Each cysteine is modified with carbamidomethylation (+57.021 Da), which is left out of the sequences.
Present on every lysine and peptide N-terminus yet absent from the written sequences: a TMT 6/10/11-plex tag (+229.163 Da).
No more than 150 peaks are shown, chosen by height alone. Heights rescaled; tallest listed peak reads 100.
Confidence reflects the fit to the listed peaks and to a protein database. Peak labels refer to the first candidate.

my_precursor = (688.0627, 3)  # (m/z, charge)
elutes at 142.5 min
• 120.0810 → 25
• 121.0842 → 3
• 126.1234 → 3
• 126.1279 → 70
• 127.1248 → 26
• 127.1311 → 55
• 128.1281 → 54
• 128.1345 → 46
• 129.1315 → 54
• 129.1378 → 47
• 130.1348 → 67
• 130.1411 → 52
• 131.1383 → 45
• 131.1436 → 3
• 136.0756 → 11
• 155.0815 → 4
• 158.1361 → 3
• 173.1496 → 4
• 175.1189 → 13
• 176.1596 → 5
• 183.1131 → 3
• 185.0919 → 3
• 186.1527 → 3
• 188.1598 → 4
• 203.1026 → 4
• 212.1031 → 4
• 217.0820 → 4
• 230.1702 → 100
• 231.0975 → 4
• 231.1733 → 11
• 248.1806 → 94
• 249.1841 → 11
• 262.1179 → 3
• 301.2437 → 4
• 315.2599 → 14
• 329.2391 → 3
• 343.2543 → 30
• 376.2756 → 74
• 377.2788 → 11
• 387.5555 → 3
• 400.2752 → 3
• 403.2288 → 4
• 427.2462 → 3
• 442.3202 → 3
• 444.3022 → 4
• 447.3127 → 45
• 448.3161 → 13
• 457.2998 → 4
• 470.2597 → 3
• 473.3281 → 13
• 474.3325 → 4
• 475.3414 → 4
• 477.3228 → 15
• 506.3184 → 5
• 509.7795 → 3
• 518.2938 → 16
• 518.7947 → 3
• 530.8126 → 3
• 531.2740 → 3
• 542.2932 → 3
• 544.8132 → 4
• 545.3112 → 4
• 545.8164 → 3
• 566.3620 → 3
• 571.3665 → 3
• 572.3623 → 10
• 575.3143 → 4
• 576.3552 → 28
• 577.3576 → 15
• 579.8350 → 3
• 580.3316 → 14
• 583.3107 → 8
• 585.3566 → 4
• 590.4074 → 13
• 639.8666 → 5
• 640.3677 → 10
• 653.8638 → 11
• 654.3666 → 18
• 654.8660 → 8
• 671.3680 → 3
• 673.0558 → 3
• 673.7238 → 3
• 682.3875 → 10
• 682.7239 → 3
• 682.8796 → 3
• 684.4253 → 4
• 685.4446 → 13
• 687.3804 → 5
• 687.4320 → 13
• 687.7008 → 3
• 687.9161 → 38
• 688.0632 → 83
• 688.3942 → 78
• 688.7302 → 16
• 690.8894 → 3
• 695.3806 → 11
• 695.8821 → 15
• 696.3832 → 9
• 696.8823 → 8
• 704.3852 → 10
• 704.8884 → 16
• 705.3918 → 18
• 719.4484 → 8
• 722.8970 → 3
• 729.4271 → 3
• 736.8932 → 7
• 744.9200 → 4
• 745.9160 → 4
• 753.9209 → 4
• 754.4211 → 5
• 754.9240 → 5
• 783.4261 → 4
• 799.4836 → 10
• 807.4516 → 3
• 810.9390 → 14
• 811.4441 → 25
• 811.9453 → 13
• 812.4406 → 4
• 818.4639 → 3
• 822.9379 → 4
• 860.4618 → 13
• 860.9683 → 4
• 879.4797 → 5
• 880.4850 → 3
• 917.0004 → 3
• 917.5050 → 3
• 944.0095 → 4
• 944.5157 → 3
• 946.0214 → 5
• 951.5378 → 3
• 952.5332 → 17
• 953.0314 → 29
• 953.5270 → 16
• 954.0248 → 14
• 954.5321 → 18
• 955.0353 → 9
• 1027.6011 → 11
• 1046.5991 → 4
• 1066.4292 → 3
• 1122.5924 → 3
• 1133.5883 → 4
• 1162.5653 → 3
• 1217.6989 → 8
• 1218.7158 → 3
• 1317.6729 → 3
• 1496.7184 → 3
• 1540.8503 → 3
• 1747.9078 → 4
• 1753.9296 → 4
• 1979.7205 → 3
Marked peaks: y1+ +K (376.2756), y2+ +T (477.3228), y3+ +L (590.4074), y4+ +E (719.4484), y5+ +C (879.4797), y6++ +R (518.2938), y12++ (860.4618), b1+ +L (343.2543), b2+ +T (444.3022), b3+ +Q (572.3623), b4+ +L (685.4446), b5+ +N (799.4836), b7+ +LD (1027.6011), b10++ +RCE (736.8932), y6-NH3++ (509.7795), y7-NH3+ (1133.5883), a1+ (315.2599), precursor-NH3+++ (682.3875), precursor+++ (688.0632), intact tag (230.1702), reporter (126.1234), reporter (126.1279), reporter (127.1248), reporter (127.1311), reporter (128.1281), reporter (128.1345), reporter (129.1315), reporter (129.1378), reporter (130.1348), reporter (130.1411), reporter (131.1383), reporter (131.1436), intact tag 13C (231.1733), y1+ 13C (377.2788), y6++ 13C (518.7947), precursor-NH3+++ 13C (682.7239), precursor+++ 13C (688.3942), precursor+++ 13C2 (688.7302), y12++ 13C (860.9683), y5+ 13C (880.4850)
Ranking: {"LTQLNLDRCELTK": "firm"}
Theoretical neutral mass: 2061.1658 Da | Precursor mass error: +0.2 ppm | Intensity explained: 55% | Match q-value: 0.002 | Species: Homo sapiens | Measured neutral mass: 2061.166 Da

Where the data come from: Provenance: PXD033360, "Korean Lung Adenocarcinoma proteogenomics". The biological material was derived from Homo sapiens. Proteins were cut into peptides with trypsin. Acquired on Q Exactive with HCD.